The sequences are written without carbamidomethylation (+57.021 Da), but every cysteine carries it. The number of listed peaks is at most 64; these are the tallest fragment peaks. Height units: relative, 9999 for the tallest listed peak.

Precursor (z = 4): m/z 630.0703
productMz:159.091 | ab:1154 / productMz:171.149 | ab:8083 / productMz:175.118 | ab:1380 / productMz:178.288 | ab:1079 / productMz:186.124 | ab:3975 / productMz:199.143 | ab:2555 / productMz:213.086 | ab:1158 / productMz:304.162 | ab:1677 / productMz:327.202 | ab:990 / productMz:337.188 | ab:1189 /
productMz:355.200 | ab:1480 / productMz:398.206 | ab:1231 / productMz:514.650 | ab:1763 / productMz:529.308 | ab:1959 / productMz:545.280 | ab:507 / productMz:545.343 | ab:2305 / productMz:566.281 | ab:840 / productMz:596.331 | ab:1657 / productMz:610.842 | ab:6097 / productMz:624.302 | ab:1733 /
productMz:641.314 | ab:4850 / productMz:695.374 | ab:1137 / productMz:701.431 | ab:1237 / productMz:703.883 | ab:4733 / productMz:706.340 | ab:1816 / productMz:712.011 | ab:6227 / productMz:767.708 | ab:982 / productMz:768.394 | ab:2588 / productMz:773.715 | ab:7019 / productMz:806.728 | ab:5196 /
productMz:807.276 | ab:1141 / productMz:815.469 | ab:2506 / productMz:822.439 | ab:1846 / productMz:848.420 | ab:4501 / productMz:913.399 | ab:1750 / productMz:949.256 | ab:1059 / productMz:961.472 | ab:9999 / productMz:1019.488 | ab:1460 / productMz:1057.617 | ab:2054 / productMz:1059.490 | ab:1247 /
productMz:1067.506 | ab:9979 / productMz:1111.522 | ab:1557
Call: VVGKPDPECEWYK[+114.0429]NGVKIER
Certainty: 99%
Could also be: -
Modifications: a diglycine remnant of ubiquitin on K13
Monoisotopic mass: 2516.2482 Da
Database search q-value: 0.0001
Protein: Titin (Ttn, A2ASS6)
Residues: 2107-2126
Species: Mus musculus
Precursor neutral mass: 2516.252 Da
Fragment assignments:
productMz:159.091 | ab:1154 | id:imm W / productMz:171.149 | ab:8083 | id:a2 / productMz:175.118 | ab:1380 | id:y1 / productMz:178.288 | ab:1079 | id:? / productMz:186.124 | ab:3975 | id:internal GK / productMz:199.143 | ab:2555 | id:b2 / productMz:213.086 | ab:1158 | id:internal PD / productMz:304.162 | ab:1677 | id:y2 / productMz:327.202 | ab:990 | id:? / productMz:337.188 | ab:1189 | id:? /
productMz:355.200 | ab:1480 | id:? / productMz:398.206 | ab:1231 | id:internal GKPD / productMz:514.650 | ab:1763 | id:? / productMz:529.308 | ab:1959 | id:y8 2+ / productMz:545.280 | ab:507 | id:? / productMz:545.343 | ab:2305 | id:y4 / productMz:566.281 | ab:840 | id:y17 4+ / productMz:596.331 | ab:1657 | id:? / productMz:610.842 | ab:6097 | id:y9 2+ / productMz:624.302 | ab:1733 | id:? /
productMz:641.314 | ab:4850 | id:y14 3+ / productMz:695.374 | ab:1137 | id:y10-NH3 2+ / productMz:701.431 | ab:1237 | id:y6 / productMz:703.883 | ab:4733 | id:y10 2+ / productMz:706.340 | ab:1816 | id:? / productMz:712.011 | ab:6227 | id:y16 3+ / productMz:767.708 | ab:982 | id:? / productMz:768.394 | ab:2588 | id:y11 2+ / productMz:773.715 | ab:7019 | id:y18 3+ / productMz:806.728 | ab:5196 | id:y19 3+ /
productMz:807.276 | ab:1141 | id:? / productMz:815.469 | ab:2506 | id:y7 / productMz:822.439 | ab:1846 | id:b8 / productMz:848.420 | ab:4501 | id:y12 2+ / productMz:913.399 | ab:1750 | id:? / productMz:949.256 | ab:1059 | id:? / productMz:961.472 | ab:9999 | id:y14 2+ / productMz:1019.488 | ab:1460 | id:? / productMz:1057.617 | ab:2054 | id:y8 / productMz:1059.490 | ab:1247 | id:? /
productMz:1067.506 | ab:9979 | id:y16 2+ / productMz:1111.522 | ab:1557 | id:b10

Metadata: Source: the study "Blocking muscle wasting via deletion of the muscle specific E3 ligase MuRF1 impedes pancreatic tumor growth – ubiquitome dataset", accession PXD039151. In terms of species, the sample is from Mus musculus. The sample: material: tibialis anterior muscle (pooled); extract: diGly (K-ε-GG) ubiquitin remnant peptide enrichment. Digest: trypsin. Acquisition: HCD on Orbitrap Fusion Lumos.